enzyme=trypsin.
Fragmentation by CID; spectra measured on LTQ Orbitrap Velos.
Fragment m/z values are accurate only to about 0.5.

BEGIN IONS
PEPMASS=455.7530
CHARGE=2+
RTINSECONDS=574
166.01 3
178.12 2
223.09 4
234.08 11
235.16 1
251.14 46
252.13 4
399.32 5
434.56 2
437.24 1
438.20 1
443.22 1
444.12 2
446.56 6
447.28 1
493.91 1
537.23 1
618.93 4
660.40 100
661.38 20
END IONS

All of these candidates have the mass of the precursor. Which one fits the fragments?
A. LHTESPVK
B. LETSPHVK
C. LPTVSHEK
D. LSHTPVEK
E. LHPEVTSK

E
How many b and y ions match? 3 for A, 1 for B, 1 for C, 1 for D and 5 for E.

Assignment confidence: near certain, 98%
Assignments: y2 at 234.08, y6 at 660.40, y7++ at 399.32, b2 at 251.14, a2 at 223.09, y6 13C at 661.38